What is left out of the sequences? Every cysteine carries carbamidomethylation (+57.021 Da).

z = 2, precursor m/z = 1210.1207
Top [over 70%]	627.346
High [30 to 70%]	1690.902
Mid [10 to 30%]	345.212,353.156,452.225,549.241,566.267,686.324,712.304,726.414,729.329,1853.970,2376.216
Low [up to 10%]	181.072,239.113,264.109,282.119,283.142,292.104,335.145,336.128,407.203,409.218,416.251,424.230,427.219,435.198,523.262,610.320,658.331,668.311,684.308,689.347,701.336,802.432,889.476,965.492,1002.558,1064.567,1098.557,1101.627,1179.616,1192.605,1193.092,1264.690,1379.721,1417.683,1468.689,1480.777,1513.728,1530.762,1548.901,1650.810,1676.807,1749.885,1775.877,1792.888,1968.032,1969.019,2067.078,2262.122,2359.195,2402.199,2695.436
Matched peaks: 345.212 -> y3; 416.251 -> y4; 627.346 -> y6; 726.414 -> y7; 889.476 -> y8; 1002.558 -> y9; 1101.627 -> y10; 1264.690 -> y11; 1379.721 -> y12; 1480.777 -> y13; 1690.902 -> y15; 1853.970 -> y16; 2067.078 -> y18; 181.072 -> b1; 282.119 -> b2; 353.156 -> b3; 452.225 -> b4; 566.267 -> b5; 729.329 -> b6; 1417.683 -> b12; 1530.762 -> b13; 1792.888 -> b15; 610.320 -> y6-NH3; 264.109 -> b2-H2O; 335.145 -> b3-H2O; 549.241 -> b5-NH3; 712.304 -> b6-NH3; 1513.728 -> b13-NH3; 1676.807 -> b14-NH3; 1775.877 -> b15-NH3; 424.230 -> a4; 701.336 -> a6; 283.142 -> int(PNA); 427.219 -> int(PLTD); 689.347 -> int(PLTDYV)
Proposed sequence: [Carbamyl]-HTAVNYPLTDYVLYVPNAPTK (prob. 90%)
Modifications: carbamylation on the N-terminus
Formula: C112H167N27O33
Monoisotopic mass: 2418.2220 Da
Intensity explained: 70%
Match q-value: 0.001

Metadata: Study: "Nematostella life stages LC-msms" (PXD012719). Material from Nematostella vectensis was analysed. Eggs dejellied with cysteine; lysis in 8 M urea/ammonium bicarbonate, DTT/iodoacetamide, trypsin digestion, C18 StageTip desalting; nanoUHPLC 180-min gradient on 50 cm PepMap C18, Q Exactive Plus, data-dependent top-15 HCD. Protein cleavage by trypsin. The software merged each recognised isotope cluster into one peak at charge 1.